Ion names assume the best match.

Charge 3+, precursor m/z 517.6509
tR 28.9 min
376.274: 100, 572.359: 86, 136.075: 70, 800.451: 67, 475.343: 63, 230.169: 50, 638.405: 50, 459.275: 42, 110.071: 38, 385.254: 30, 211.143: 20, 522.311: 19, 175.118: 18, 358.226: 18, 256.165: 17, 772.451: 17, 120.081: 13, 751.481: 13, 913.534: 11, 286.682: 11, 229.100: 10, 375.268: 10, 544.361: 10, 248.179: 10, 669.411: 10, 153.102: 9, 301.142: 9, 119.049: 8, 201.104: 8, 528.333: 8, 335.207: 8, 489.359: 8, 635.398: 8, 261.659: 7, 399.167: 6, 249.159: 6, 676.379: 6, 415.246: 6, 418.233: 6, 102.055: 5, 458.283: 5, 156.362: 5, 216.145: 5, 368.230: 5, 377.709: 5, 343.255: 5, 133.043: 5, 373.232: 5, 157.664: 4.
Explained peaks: 136.075 (immonium Y) | 201.104 (int PM-CO) | 211.143 (int LP) | 229.100 (int PM) | 230.169 (whole tag) | 358.226 (b1) | 376.274 (y1) | 459.275 (b2) | 475.343 (y2) | 544.361 (a3) | 572.359 (b3) | 638.405 (y3) | 669.411 (b4) | 751.481 (y4) | 772.451 (a5) | 800.451 (b5) | 913.534 (b6)
Plausible peptides: {"[+229.1629]-QTLPMIYVK[+229.1629]": 0.99}
Modified residues: a TMT 6/10/11-plex tag on the N-terminus and a TMT 6/10/11-plex tag on K9
Formula: C67[13C]8H125N13[15N]2O17S
Intensity explained: 68%
Bond coverage: 8 of 8
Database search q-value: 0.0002
Observed mass: 1549.931 Da
Residues whose order the peaks leave open: none

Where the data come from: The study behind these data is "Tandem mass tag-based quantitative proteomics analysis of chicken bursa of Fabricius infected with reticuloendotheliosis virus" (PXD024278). This one is from Gallus gallus. The sample: strain: specific-pathogen-free chicken; material: bursa of Fabricius; fraction: 5. Digestion enzyme: trypsin. These are HCD spectra acquired on Q Exactive Plus.